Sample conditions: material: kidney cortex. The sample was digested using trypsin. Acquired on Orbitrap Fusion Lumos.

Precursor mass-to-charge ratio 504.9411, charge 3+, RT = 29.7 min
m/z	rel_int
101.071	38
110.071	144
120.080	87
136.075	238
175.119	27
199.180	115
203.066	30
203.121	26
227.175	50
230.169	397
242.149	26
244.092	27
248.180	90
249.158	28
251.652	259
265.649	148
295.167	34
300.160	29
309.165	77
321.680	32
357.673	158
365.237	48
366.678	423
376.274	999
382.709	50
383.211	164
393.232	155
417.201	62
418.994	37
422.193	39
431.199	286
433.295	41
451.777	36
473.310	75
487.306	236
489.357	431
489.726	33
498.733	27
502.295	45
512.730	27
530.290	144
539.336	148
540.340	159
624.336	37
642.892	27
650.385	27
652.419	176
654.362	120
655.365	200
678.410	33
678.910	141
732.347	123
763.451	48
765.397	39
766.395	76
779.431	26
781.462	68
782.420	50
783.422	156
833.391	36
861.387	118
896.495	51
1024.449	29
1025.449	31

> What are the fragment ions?
ion	m/z
y1 +K[TMT6plex]	376.274
y2 +I	489.357
y3 +Y	652.419
y4 +E	781.462
y5 +D	896.495
b1 +[TMT6plex]-Y	393.232
b2 +H	530.290
b2^2	265.649
b3^2 +S	309.165
b4 +D	732.347
b4^2	366.678
b5 +E	861.387
b5^2	431.199
b6 +Y	1024.449
b6^2	512.730
y4-H2O	763.451
b3-H2O^2	300.160
b4-H2O^2	357.673
b5-H2O^2	422.193
a1	365.237
a2	502.295
a5	833.391
internal SD	203.066
H immonium	110.071
Y immonium	136.075
whole tag	230.169
b6+i	1025.449

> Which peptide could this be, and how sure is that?
[TMT6plex]-YHSDEYIK[TMT6plex] (99%)

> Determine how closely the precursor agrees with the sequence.
Against the calculated m/z of 504.9415, the error is -0.7 ppm.

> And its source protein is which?
Histone deacetylase 2 (HDAC2, A0ABI7X931), residues 68 to 75.

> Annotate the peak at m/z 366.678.
Assignment for m/z 366.678: b4^2, i.e. the first 4 residues (YHSD), charge 2+.